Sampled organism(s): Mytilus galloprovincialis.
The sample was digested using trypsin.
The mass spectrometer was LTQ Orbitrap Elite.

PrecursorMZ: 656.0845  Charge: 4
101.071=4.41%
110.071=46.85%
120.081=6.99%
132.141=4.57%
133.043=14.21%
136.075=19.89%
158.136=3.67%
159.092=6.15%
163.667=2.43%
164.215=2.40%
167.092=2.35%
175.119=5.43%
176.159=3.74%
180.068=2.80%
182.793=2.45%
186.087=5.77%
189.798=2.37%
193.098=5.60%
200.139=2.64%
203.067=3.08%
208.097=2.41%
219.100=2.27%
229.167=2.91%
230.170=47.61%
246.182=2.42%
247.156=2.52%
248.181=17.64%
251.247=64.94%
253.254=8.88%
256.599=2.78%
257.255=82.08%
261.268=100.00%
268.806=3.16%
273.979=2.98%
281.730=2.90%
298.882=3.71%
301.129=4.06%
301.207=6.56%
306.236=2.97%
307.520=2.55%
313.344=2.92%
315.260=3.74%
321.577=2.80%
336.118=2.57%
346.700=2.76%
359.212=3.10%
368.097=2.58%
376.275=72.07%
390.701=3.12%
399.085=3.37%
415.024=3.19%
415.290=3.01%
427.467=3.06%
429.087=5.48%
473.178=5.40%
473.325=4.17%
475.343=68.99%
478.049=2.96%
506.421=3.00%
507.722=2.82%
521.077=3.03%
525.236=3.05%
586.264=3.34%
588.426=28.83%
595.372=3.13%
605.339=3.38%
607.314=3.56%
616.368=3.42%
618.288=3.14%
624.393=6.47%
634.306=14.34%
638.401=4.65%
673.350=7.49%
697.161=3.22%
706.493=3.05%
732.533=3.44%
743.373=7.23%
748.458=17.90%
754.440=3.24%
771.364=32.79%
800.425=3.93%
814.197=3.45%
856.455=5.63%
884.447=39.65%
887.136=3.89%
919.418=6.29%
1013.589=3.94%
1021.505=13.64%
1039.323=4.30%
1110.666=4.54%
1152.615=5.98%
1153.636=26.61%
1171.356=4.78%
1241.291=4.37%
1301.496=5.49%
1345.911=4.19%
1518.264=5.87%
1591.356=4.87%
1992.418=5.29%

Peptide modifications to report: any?
Yes, this peptide has a TMT 6/10/11-plex tag on the N-terminus, carbamidomethylation on C16 and a TMT 6/10/11-plex tag on K19.

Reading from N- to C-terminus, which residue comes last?
Lysine, written K.

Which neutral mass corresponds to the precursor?
Subtract 1.00728 from the m/z and multiply the result by 4: 2620.309 Da.

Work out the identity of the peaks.
y1 +K[TMT6plex] (376.28), y2 +V (475.34), y3 +L (588.43), y4 +C[Carbamidomethyl] (748.46), y8 (1152.62), b1 +[TMT6plex]-E (359.21), b4 +GSM (634.31), b5 +H (771.36), b6 +L (884.45), b7 +H (1021.51), a5 (743.37), a6 (856.46), internal-YGD (336.12), internal-HYGD (473.18), immonium H (110.07), immonium C(cam) (133.04), immonium Y (136.08), whole tag (230.17)

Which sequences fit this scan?
1. [TMT6plex]-EGSMHLHYGDLTDSTC[Carbamidomethyl]LVK[TMT6plex] 0.99

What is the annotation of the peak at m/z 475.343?
You are looking at y2 at m/z 475.343, which corresponds to the last 2 residues (VK), charge 1+.

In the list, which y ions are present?
y1, y2, y3, y4 and y8.